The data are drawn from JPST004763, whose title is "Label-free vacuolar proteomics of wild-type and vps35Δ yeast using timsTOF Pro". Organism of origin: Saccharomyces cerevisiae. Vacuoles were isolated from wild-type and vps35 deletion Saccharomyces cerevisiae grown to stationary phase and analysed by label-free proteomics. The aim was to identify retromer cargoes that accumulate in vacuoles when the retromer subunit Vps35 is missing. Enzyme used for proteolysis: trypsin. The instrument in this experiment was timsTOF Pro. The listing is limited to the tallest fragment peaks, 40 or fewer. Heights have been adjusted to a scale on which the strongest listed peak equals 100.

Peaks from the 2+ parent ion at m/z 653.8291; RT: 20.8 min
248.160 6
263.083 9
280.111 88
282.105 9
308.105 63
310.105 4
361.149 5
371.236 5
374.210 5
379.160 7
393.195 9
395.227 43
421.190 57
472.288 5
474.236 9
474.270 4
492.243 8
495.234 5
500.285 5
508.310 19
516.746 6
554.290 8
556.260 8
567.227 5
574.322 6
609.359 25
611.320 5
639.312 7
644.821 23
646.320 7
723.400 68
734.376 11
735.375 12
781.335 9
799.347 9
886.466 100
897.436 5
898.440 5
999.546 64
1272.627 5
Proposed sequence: C[Carbamidomethyl]FLYNTIFTK
Estimated confidence: 99%
Also possible: none in contention
Monoisotopic mass: 1305.6427 Da | Mass error: +0.7 ppm | Bond coverage: 7 of 9 | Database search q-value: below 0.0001 | Precursor neutral mass: 1305.644 Da | Order not fixed by the main ion series: C1-F2, T9-K10
Peak identities:
248.160  y(2)
280.111  a(2)
308.105  b(2)
361.149  int. YNT-H2O
379.160  int. YNT
393.195  a(3)
395.227  y(3)
421.190  b(3)
492.243  int. LYNT
500.285  y(8) 2+
508.310  y(4)
609.359  y(5)
644.821  parent-H2O 2+
723.400  y(6)
781.335  b(6)-H2O
799.347  b(6)
886.466  y(7)
999.546  y(8)